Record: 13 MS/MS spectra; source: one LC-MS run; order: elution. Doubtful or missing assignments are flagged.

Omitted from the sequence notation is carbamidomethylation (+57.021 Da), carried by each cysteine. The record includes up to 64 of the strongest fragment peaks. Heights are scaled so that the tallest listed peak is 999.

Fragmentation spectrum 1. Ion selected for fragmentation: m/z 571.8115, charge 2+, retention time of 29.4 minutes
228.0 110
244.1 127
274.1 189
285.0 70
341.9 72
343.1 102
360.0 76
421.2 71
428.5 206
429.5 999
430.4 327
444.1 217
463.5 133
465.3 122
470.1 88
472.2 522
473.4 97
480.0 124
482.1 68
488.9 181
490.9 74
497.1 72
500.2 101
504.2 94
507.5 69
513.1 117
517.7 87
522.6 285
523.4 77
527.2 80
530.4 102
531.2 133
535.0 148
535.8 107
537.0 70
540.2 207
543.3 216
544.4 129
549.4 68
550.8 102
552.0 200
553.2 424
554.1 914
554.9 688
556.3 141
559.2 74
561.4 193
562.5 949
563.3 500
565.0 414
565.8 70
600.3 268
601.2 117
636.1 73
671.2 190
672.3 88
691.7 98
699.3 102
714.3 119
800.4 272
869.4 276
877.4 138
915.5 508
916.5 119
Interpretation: VQDTVQPLSR
ID confidence: confident
Molecular formula: C48H83N15O17
Error: -0.6 ppm
Share of listed intensity explained: 27%
Neutral mass: 1141.608 Da
Fragment matches: y4 472.2; y5 600.3; y6 699.3; y7 800.4; y8 915.5; b2 228.0; b3 343.1; b4 444.1; b5 543.3; p-H2O++ 562.5; y5 13C 601.2; y8 13C 916.5

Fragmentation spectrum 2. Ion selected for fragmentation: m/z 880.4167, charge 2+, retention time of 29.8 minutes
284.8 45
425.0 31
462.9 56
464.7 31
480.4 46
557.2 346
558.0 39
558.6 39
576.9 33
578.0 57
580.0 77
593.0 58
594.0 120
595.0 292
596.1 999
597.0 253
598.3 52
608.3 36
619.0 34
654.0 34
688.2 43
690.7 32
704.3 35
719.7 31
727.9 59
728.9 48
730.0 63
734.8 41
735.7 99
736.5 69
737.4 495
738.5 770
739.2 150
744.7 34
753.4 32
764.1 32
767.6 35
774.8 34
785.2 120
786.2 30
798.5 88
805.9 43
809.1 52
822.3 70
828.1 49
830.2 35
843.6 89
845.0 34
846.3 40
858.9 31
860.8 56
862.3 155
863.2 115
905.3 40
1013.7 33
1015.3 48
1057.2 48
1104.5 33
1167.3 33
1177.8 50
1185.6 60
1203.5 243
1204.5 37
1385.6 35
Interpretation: VM(ox)GAAADASDGAAVPANAGK
ID confidence: probable
Molecular formula: C71H118N22O28S
Error: -1.0 ppm
Share of listed intensity explained: 14%
Neutral mass: 1758.819 Da
Fragment matches: y6 557.2; y9 798.5; y16 1385.6; b10 905.3; b13 1104.5; b14 1203.5; b12-H2O 1015.3; b14-H2O 1185.6; b14 13C 1204.5

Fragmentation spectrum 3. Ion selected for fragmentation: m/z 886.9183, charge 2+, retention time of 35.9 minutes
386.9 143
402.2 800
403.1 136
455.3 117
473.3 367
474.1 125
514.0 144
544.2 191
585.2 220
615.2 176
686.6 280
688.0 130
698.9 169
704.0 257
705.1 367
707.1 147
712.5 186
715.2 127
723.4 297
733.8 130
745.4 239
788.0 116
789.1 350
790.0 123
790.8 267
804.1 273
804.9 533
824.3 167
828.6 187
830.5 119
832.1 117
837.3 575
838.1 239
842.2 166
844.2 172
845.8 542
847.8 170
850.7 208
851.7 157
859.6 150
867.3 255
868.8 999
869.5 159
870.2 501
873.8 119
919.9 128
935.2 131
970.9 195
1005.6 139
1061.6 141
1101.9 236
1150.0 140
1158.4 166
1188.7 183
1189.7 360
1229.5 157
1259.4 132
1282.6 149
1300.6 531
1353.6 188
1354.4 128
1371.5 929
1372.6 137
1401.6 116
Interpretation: ASAAAAAADEEEAAAAPSAK
ID confidence: probable
Molecular formula: C72H117N21O31
Error: -0.2 ppm
Share of listed intensity explained: 28%
Neutral mass: 1771.822 Da
Fragment matches: y4 402.2; y5 473.3; y6 544.2; y7 615.2; y13 1259.4; y15 1401.6; b8 585.2; b13 1158.4; b14 1229.5; b15 1300.6; b16 1371.5; b16-H2O 1353.6; y4 13C 403.1; y5 13C 474.1; b16 13C 1372.6

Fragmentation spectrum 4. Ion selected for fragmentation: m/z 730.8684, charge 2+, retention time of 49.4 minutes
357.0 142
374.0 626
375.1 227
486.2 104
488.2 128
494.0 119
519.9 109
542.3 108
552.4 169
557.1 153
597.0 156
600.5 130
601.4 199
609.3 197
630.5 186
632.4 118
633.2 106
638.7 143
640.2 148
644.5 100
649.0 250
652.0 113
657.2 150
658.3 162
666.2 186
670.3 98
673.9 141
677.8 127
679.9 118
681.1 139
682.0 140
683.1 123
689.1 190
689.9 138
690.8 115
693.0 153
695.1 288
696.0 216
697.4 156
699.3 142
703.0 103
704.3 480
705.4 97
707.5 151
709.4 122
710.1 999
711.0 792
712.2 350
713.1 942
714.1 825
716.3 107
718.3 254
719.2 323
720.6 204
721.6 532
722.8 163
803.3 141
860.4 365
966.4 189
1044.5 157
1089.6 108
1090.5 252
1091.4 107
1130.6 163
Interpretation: TAIMAIGVDEEPSK
ID confidence: probable
Molecular formula: C62H105N15O23S
Error: -0.4 ppm
Share of listed intensity explained: 17%
Neutral mass: 1459.722 Da
Fragment matches: y6 704.3; y7 803.3; y8 860.4; y10 1044.5; b5 488.2; b6 601.4; b7 658.3; b11 1130.6; p-H2O++ 721.6; y6 13C 705.4

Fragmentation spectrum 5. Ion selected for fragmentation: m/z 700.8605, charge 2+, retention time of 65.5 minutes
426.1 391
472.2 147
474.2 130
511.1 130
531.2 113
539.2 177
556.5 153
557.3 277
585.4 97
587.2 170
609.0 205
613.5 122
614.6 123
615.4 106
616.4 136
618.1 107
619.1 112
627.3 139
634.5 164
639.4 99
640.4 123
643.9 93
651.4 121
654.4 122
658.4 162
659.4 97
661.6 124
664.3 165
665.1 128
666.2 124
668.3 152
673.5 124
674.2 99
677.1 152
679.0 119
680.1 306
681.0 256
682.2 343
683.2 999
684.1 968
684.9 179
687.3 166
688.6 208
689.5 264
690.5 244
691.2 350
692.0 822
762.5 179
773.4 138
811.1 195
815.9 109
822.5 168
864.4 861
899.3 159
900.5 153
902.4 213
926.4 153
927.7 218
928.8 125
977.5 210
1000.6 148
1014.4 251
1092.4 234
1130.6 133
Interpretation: ADDVTHFLDVIR
ID confidence: probable
Molecular formula: C62H97N17O20
Error: -2.2 ppm
Share of listed intensity explained: 13%
Neutral mass: 1399.706 Da
Fragment matches: y6 762.5; y8 1000.6; b6 639.4; b9 1014.4; a5 474.2; b8 or y7 899.3; p-H2O++ 692.0

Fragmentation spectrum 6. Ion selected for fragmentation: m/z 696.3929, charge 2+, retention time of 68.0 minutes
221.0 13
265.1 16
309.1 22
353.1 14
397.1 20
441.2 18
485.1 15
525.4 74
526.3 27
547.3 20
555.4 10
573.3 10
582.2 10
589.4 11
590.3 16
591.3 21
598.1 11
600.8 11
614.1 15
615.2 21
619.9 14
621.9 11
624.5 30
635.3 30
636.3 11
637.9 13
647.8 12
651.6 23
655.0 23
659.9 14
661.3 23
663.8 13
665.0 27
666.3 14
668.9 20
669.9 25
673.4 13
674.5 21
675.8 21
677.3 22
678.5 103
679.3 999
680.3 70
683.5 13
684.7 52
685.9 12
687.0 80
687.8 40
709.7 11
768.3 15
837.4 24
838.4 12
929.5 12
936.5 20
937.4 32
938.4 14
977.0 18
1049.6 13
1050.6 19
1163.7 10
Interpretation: VNELVYDVLISK
ID confidence: probable
Molecular formula: C64H106N14O20
Error: +0.3 ppm
Share of listed intensity explained: 10%
Neutral mass: 1390.771 Da
Fragment matches: y6 674.5; y7 837.4; y8 936.5; y9++ 525.4; p-H2O++ 687.0; y7 13C 838.4

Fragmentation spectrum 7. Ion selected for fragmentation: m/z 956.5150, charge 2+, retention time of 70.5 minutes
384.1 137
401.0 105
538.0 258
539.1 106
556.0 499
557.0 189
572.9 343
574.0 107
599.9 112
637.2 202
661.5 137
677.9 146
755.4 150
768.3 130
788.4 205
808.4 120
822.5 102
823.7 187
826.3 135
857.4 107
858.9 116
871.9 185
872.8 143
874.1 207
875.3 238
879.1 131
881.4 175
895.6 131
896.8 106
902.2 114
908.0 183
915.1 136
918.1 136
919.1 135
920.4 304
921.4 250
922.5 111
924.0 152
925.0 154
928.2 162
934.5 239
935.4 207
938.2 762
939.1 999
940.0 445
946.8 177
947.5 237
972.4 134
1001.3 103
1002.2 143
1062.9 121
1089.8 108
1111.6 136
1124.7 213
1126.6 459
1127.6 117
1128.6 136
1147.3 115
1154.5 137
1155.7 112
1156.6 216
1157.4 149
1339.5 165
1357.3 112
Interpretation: MPIIETTPQLPINPYGK
ID confidence: possible
Neutral mass: 1911.015 Da
Fragment matches: y7 788.4; y10 1126.6; b10 1124.7; b7-H2O 768.3; p-H2O++ 947.5; y10 13C 1127.6

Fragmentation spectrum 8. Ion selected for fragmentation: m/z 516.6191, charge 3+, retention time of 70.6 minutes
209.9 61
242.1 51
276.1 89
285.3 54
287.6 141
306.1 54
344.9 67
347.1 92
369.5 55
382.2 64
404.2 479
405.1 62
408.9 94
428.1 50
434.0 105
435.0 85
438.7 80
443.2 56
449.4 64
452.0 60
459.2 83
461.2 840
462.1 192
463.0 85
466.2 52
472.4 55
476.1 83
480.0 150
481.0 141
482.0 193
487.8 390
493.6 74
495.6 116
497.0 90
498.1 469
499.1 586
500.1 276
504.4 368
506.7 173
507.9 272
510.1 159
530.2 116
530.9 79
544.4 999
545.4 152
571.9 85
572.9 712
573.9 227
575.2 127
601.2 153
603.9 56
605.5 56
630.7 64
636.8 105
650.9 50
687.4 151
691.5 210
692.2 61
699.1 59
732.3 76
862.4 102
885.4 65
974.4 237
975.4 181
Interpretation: IGDIYAVELIGGATR
ID confidence: confident
Molecular formula: C69H114N18O22
Error: -0.0 ppm
Share of listed intensity explained: 48%
Neutral mass: 1546.835 Da
Fragment matches: y2 276.1; y3 347.1; y4 404.2; y5 461.2; y6++ 287.6; y8++ 408.9; y11++ 575.2; b7 732.3; b9 974.4; b9++ 487.8; b10++ 544.4; b11++ 572.9; b12++ 601.2; b13++ 636.8; y5-H2O 443.2; y7 or b14++ 687.4; y4 13C 405.1; y5 13C 462.1; b9 13C 975.4

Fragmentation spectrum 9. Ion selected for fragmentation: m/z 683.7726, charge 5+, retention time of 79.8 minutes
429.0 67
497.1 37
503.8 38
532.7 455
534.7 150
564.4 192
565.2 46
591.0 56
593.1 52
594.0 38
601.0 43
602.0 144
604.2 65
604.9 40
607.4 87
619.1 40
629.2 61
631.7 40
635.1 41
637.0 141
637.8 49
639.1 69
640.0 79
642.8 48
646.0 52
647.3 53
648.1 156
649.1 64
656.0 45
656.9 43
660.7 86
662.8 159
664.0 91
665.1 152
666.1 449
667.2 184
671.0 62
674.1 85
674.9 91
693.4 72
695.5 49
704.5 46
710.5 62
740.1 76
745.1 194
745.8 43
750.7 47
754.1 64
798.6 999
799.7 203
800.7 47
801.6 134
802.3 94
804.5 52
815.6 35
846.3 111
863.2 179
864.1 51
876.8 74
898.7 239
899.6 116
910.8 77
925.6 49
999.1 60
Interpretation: IVLAASGVDHDELVSIAEPLLSDIPTATGTGKPK
ID confidence: probable
Molecular formula: C151H252N38O51
Error: -0.8 ppm
Share of listed intensity explained: 30%
Neutral mass: 3413.827 Da
Fragment matches: y16++ 798.6; y17++ 863.2; y18++ 898.7; y20+++ 666.1; b17++ 846.3; y13++ or y19+++ 637.0

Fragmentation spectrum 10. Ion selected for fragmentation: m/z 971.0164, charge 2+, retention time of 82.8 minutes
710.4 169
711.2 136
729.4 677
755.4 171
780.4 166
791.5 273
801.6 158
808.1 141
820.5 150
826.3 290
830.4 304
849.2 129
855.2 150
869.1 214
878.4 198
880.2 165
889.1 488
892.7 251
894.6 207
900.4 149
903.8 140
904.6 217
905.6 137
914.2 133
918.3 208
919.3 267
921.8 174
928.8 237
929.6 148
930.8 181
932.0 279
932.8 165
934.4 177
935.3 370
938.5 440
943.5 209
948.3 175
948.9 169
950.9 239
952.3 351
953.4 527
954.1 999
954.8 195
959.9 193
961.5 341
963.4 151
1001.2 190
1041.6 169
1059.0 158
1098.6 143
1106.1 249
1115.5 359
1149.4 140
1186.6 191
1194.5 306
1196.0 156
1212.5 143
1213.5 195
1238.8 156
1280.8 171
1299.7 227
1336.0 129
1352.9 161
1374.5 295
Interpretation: STLLNLLAGDLTPAEGEAR
ID confidence: probable
Molecular formula: C83H141N23O30
Error: -1.7 ppm
Share of listed intensity explained: 15%
Neutral mass: 1940.018 Da
Fragment matches: y7 729.4; y8 830.4; y9 943.5; y11 1115.5; y12 1186.6; y13 1299.7; y16++ 820.5; b7 755.4

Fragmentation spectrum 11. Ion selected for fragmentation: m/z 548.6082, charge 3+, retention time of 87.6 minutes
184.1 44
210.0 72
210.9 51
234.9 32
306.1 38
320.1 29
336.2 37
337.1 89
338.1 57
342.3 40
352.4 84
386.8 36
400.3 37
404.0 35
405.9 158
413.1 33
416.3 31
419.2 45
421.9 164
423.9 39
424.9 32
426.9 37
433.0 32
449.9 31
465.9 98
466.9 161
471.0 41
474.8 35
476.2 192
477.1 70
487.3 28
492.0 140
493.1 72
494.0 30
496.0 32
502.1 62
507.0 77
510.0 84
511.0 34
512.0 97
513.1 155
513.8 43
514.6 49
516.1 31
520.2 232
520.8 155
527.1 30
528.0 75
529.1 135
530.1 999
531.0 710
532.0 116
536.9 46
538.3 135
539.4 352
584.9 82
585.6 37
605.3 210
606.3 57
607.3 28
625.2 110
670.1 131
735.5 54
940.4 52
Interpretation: SFQYVSDLVEGLMR
ID confidence: probable
Molecular formula: C73H114N18O23S
Error: +0.2 ppm
Share of listed intensity explained: 22%
Neutral mass: 1642.803 Da
Fragment matches: y2 306.1; y3 419.2; y4 476.2; y5 605.3; y8++ 466.9; b2 234.9; b5 625.2; b8 940.4; b9++ 520.2; b10++ 584.9; b12++ 670.1; y4 13C 477.1; y5 13C 606.3

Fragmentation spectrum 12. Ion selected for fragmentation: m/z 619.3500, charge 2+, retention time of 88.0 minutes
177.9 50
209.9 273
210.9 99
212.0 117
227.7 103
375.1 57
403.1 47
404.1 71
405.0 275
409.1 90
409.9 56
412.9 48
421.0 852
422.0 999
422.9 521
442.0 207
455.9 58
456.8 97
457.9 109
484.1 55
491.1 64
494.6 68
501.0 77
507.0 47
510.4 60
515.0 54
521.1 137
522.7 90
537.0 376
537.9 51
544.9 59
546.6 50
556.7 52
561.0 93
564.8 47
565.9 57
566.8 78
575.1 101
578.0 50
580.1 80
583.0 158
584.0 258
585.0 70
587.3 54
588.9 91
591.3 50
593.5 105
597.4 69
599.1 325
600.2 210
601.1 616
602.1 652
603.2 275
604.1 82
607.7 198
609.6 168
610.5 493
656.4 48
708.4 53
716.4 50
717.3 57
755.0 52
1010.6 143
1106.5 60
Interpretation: LNFFLDLISR
ID confidence: possible
Could also be: LNFFLDLLSR (possible)
Neutral mass: 1236.685 Da
Fragment matches for the first candidate: y6 716.4; y8 1010.6; y9-H2O 1106.5; b2-H2O 209.9; p-H2O++ 610.5

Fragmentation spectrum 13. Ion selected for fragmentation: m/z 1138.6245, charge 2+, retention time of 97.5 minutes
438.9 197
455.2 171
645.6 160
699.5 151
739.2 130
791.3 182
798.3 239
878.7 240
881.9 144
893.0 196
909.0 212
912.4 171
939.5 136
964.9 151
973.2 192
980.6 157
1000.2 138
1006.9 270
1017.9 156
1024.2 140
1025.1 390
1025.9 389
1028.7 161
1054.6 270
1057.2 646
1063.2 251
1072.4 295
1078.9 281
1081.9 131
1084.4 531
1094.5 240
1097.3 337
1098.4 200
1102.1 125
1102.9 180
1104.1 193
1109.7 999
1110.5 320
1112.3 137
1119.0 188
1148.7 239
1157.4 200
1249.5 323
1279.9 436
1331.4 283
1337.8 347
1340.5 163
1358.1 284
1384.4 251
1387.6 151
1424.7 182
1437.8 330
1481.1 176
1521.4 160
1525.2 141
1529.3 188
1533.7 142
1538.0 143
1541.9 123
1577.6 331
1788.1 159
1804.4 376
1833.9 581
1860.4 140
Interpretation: LVSYFELSDLPTLVLIGPDGK
ID confidence: probable
Molecular formula: C107H170N22O32
Error: -0.3 ppm
Share of listed intensity explained: 18%
Neutral mass: 2275.234 Da
Fragment matches: y7 699.5; y11 1109.7; y13 1337.8; y14 1424.7; y15 1538.0; b6 739.2; b8 939.5; b9 1054.6; y5-H2O 455.2; y11 13C 1110.5

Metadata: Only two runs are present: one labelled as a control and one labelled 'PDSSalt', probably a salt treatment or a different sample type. The protease used was trypsin. Fragmented using CID. Expect fragment mass errors of up to 0.5 m/z.